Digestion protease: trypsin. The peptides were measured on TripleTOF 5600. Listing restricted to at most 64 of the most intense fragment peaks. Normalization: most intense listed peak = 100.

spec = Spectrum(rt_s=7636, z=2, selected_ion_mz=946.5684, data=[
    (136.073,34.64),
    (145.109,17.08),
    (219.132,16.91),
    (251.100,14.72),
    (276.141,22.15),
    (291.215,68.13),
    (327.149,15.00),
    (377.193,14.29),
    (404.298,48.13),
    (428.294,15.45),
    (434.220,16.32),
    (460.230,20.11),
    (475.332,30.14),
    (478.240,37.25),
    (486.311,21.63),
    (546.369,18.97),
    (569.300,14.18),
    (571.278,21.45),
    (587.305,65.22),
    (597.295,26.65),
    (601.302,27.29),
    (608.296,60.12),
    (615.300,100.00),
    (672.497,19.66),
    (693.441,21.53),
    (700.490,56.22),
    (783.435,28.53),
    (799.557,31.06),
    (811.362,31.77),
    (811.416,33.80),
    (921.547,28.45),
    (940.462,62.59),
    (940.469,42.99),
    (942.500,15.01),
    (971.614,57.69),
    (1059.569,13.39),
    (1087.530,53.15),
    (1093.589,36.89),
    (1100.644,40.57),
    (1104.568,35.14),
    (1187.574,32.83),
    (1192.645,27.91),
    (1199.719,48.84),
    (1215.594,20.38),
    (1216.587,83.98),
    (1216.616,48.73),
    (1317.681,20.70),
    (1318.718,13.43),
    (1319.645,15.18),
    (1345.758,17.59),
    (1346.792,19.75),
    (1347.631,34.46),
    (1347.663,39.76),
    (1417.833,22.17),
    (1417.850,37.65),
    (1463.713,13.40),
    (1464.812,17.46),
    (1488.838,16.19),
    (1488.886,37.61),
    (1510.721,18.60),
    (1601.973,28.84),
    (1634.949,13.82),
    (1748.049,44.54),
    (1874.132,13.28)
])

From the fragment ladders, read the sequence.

Since the precursor at m/z 946.5684 has charge 2+, its neutral mass is 1891.122 Da.

y series, C-terminal residue first, counted from water plus a proton (19.018):
y1 291.215: +272.197 = K(+144.10)
y2 404.298: +113.083 = L/I
y3 475.332: +71.034 = A
y4 546.369: +71.037 = A
y5 693.441: +147.072 = F
y7 921.547: +228.106 = a gap (could be D + L/I, or E + V, or M + P, in either order)
y9 1093.589: +172.042 = a gap (could be D + G, in either order)
y? 1634.949: +541.360 = an open gap
From the final y ion to the full peptide (MH+): 257.18 = L/I with the terminal +144.10

b ladder as read from the N-terminus, with a proton (1.007) as the base:
b? 428.294: +427.287 = an open gap
b? 700.490: +272.196 = K(+144.10)
b? 799.557: +99.067 = V
b? 971.614: +172.057 = a gap (could be D + G, in either order)
b? 1100.644: +129.030 = E
b? 1199.719: +99.075 = V
b? 1346.792: +147.073 = F
b? 1417.833: +71.041 = A
b? 1488.886: +71.053 = A
b? 1601.973: +113.087 = L/I
Final b -> MH+ less water: 272.15 = K(+144.10)

From b 428.294, y 1634.949 and the neutral mass: 170.11 = a gap (could be A + V, or G + L/I, in either order)

These singly charged ions give only part of the sequence: (itraq4)-L<gap 170.11>K(itraq4)V<gap 172.057>EVFAALK(itraq4). Each L may be isoleucine.

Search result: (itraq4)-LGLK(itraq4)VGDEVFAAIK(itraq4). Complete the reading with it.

Gap 170.11 -> GL (170.106)
Gap 172.057 -> GD (172.048)
The peptide's calculated mass is 1891.151 Da.

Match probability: 99%
Matched peaks: y1 291.215, b7 971.614, b4 700.490, b9 1199.719, y2 404.298, b8 1100.644, b12 1488.886, y9 1093.589, b5 799.557, y3 475.332, b13 1601.973, y7 921.547, b11 1417.833, b7++ 486.311, y5 693.441, b10 1346.792, a4 672.497, y4 546.369, whole tag 145.109, b3 428.294, y13 1634.949
Looks chimeric with: (itraq4)-MTTHPVEFQMYYSL, 2+, precursor 945.94. Ions: y2 219.132, b2 377.193, b3 478.240, b4 615.300, b7 940.462, b8 1087.530, b9 1215.594